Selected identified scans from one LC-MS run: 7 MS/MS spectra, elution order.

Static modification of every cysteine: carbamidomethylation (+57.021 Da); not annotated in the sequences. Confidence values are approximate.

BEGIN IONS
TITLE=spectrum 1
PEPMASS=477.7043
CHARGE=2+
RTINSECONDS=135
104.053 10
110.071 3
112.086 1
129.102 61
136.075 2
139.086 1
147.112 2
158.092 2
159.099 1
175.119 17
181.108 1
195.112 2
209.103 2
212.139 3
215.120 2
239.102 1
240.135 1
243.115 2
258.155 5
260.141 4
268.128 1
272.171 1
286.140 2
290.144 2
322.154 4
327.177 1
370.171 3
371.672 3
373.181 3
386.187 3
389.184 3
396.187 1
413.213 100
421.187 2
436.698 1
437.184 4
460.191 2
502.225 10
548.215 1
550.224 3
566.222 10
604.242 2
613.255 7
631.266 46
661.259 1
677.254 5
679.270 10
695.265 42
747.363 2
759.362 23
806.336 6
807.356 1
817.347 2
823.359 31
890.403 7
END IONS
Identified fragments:
- 175.119: y1 +R
- 290.144: y2 +D
- 437.184: y3 +M(+15.99)
- 566.222: y4 +E
- 695.265: y5 +E
- 823.359: y6 +K
- 260.141: b2 +MK
- 389.184: b3 +E
- 158.092: y1-NH3
- 373.181: y3-CH4SO
- 502.225: y4-CH4SO
- 548.215: y4-H2O
- 631.266: y5-CH4SO
- 677.254: y5-H2O
- 759.362: y6-CH4SO
- 806.336: y6-NH3
- 243.115: b2-NH3
- 104.053: imm M
- 112.086: imm R-NH3
Top candidate: MKEEM(+15.99)DR
Confidence: confident
Competing matches: -

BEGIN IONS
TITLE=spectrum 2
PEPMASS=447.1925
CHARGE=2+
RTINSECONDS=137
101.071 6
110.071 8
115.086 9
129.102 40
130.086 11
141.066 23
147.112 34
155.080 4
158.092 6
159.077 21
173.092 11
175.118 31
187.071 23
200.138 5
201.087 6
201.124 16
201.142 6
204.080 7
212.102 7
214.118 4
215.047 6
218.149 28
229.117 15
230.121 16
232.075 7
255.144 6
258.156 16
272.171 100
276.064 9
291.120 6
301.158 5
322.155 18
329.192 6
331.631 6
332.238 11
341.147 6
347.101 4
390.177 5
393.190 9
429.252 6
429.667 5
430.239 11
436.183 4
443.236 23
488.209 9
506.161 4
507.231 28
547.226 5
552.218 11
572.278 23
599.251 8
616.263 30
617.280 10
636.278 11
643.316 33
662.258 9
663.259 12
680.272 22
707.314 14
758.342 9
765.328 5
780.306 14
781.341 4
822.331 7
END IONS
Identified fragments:
- 175.118: y1 +R
- 322.155: y2 +M(+15.99)
- 393.190: y3 +A
- 507.231: y4 +N
- 636.278: y5 +E
- 707.314: y6 +A
- 822.331: y7 +D
- 187.071: b2 +AD
- 158.092: y1-NH3
- 258.156: y2-CH4SO
- 329.192: y3-CH4SO
- 443.236: y4-CH4SO
- 572.278: y5-CH4SO
- 643.316: y6-CH4SO
- 758.342: y7-CH4SO
- 159.077: a2
Top candidate: ADAENAM(+15.99)R
Confidence: confident
Competing matches: -

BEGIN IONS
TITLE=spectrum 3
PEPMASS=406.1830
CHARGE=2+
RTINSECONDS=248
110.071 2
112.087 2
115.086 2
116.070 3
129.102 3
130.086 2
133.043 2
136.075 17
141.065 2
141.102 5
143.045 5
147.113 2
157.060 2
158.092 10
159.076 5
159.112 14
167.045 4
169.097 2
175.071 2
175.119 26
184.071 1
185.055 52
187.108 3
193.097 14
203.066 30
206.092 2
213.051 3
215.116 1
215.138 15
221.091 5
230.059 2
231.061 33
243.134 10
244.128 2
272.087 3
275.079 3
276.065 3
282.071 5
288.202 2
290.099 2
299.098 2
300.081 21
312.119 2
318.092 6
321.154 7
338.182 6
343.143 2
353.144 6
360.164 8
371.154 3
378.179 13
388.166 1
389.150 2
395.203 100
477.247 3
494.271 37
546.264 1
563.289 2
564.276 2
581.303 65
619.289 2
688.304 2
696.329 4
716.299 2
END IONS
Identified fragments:
- 175.119: y1 +R
- 338.182: y2 +Y
- 395.203: y3 +G
- 494.271: y4 +V
- 581.303: y5 +S
- 696.329: y6 +D
- 231.061: b2 +DD
- 318.092: b3 +S
- 158.092: y1-NH3
- 321.154: y2-NH3
- 378.179: y3-NH3
- 477.247: y4-NH3
- 563.289: y5-H2O
- 564.276: y5-NH3
- 213.051: b2-H2O
- 300.081: b3-H2O
- 203.066: a2
- 290.099: a3
- 159.112: int. SV-CO
- 169.097: int. SV-H2O
- 187.108: int. SV
- 193.097: int. GY-CO
- 221.091: int. GY
- 244.128: int. SVG
- 112.087: imm R-NH3
- 136.075: imm Y
Top candidate: DDSVGYR
Confidence: confident
Competing matches: -

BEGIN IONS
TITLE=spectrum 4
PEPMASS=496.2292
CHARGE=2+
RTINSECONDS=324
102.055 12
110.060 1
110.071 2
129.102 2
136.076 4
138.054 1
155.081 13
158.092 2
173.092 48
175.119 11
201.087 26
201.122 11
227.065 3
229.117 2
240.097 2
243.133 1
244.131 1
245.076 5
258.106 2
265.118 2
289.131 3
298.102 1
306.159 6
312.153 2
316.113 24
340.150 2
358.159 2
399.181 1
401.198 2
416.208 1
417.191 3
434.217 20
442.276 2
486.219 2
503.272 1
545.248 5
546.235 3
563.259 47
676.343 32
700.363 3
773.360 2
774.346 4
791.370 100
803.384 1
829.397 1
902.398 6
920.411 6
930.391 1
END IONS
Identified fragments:
- 175.119: y1 +R
- 306.159: y2 +M
- 434.217: y3 +Q
- 563.259: y4 +E
- 676.343: y5 +I
- 791.370: y6 +D
- 920.411: y7 +E
- 201.087: b2 +AE
- 316.113: b3 +D
- 158.092: y1-NH3
- 289.131: y2-NH3
- 416.208: y3-H2O
- 417.191: y3-NH3
- 545.248: y4-H2O
- 546.235: y4-NH3
- 773.360: y6-H2O
- 774.346: y6-NH3
- 902.398: y7-H2O
- 298.102: b3-H2O
- 173.092: a2
- 201.122: int. DI-CO
- 227.065: int. ED-H2O
- 229.117: int. DI
- 240.097: int. EQ-H2O
- 243.133: int. IE
- 245.076: int. ED
- 258.106: int. EQ
- 340.150: int. EDI-H2O
- 358.159: int. EDI
- 486.219: int. DIEQ
- 102.055: imm E
Top candidate: AEDIEQMR
Confidence: confident
Competing matches: -

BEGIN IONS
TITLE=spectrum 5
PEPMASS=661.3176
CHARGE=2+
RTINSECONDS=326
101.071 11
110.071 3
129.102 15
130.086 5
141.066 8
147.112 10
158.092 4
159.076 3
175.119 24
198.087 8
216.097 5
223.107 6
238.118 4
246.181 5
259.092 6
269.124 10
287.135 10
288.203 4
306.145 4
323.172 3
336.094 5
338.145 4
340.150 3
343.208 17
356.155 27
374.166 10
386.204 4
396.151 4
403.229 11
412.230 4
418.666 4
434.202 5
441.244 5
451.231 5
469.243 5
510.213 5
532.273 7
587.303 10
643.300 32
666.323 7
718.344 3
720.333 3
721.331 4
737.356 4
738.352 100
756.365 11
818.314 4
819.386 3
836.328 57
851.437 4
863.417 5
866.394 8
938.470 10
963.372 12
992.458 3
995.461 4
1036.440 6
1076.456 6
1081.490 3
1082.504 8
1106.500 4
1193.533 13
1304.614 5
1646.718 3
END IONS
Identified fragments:
- 147.112: y1 +K
- 246.181: y2 +V
- 863.417: y7
- 992.458: y8 +E
- 1106.500: y9 +N
- 1193.533: y10 +S
- 963.372: b8
- 1076.456: b9 +L
- 129.102: y1-H2O
- 130.086: y1-NH3
Top candidate: KSNEMEEDLVK
Confidence: fairly confident
Competing matches: -

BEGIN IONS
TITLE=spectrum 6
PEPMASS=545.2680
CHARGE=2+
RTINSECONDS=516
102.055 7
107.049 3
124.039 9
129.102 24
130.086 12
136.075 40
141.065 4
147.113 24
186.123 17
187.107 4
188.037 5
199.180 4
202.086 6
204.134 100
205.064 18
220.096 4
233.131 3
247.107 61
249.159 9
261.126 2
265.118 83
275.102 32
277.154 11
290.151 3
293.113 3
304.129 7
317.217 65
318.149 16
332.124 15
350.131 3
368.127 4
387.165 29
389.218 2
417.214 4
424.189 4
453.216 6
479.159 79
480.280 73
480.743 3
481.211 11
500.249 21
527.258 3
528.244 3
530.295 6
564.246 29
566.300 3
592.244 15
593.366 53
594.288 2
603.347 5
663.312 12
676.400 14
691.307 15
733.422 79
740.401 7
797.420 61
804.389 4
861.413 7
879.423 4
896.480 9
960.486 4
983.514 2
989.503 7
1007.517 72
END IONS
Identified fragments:
- 147.113: y1 +K
- 204.134: y2 +G
- 317.217: y3 +L
- 480.280: y4 +Y
- 593.366: y5 +I
- 740.401: y6 +M(+15.99)
- 797.420: y7 +G
- 960.486: y8 +Y
- 480.743: y8^2
- 293.113: b2 +EY
- 350.131: b3 +G
- 129.102: y1-H2O
- 130.086: y1-NH3
- 186.123: y2-H2O
- 187.107: y2-NH3
- 676.400: y6-CH4SO
- 733.422: y7-CH4SO
- 896.480: y8-CH4SO
- 275.102: b2-H2O
- 332.124: b3-H2O
- 479.159: b4-H2O
- 592.244: b5-H2O
- 879.423: b8-CH4SO
- 102.055: a1
- 265.118: a2
- 205.064: int. GM(+15.99)
- 233.131: int. M(+15.99)I-CO
- 249.159: int. IY-CO
- 261.126: int. M(+15.99)I
- 277.154: int. IY
- 318.149: int. GM(+15.99)I
- 368.127: int. YGM(+15.99)
- 424.189: int. M(+15.99)IY
- 481.211: int. YGM(+15.99)I
- 136.075: imm Y
Top candidate: EYGM(+15.99)IYLGK
Confidence: confident
Competing matches: -

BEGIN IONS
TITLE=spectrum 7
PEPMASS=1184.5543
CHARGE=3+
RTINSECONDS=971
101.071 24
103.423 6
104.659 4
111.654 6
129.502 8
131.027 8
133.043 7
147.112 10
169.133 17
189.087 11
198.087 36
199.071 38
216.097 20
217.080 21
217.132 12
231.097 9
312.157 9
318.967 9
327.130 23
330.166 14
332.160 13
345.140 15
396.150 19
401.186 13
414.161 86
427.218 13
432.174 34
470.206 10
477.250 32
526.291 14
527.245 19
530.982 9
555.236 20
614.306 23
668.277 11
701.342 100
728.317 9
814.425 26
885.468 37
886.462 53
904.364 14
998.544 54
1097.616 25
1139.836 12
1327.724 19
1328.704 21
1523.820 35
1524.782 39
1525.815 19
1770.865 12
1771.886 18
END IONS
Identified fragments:
- 147.112: y1 +K
- 477.250: y4 +CGI
- 614.306: y5 +H
- 701.342: y6 +S
- 814.425: y7 +I
- 885.468: y8 +A
- 998.544: y9 +I
- 1097.616: y10 +V
- 1327.724: y12 +TE
- 1523.820: y14 +PV
- 1770.865: y16 +SC
- 217.080: b2 +DT
- 345.140: b3 +Q
- 432.174: b4 +S
- 199.071: b2-H2O
- 327.130: b3-H2O
- 414.161: b4-H2O
- 527.245: b5-H2O
- 189.087: a2
- 198.087: int. QS-H2O
- 216.097: int. QS
- 231.097: int. TE
- 312.157: int. DTL-H2O
- 330.166: int. DTL
- 332.160: int. SPF
- 427.218: int. PVTE
- 526.291: int. PVTEV
- 101.071: imm Q
- 133.043: imm C(cam)
Top candidate: DTQSIDSPFSSSAEDTLSCPVTEVIAISHCGIK
Confidence: fairly confident
Competing matches: -

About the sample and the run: The proteins had been digested by trypsin. MS used: Orbitrap Fusion Lumos.